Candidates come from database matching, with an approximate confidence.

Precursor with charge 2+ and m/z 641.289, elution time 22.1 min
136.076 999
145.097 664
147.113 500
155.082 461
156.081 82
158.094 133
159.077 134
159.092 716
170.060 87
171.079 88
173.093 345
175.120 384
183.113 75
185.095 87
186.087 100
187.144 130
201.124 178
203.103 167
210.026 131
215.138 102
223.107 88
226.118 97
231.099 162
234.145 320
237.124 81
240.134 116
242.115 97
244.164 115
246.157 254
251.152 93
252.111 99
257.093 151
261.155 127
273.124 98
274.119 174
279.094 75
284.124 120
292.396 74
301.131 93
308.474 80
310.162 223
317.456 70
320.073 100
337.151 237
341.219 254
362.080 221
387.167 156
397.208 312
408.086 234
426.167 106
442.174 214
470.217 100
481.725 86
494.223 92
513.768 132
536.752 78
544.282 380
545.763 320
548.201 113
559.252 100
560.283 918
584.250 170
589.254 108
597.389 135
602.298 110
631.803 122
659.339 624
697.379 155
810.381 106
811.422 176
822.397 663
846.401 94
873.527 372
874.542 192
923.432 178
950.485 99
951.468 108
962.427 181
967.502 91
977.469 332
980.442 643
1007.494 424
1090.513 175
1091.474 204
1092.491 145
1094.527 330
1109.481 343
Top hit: ATEGTYDFYSK
Certainty: 99%
PTMs: none; Elemental formula: C58H80N12O21; Theoretical neutral mass: 1280.5561 Da; Intensity explained: 31%; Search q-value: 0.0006; Measured neutral mass: 1280.563 Da
Labelled peaks: Y immonium (136.076), a2 (145.097), y8 (980.442), y1 (147.113), b2-H2O (155.082), y4 (544.282), b2 (173.093), y9 (1109.481), y2 (234.145), y3 (397.208), y9-H2O (1091.474), y8-H2O (962.427), y7 (923.432), b3-H2O (284.124), internal-YDF (426.167), y8-H2O(2+) (481.725)

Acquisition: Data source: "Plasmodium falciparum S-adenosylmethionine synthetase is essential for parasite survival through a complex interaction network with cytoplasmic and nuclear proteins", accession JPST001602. Experimental condition: organism: Plasmodium falciparum; strain: NF54; extract: streptavidin pull-down of biotinylated proteins; method: nanoLC-MS/MS Orbitrap Exploris 480 DDA positive mode. The digestion used trypsin. The experiment used HCD for fragmentation.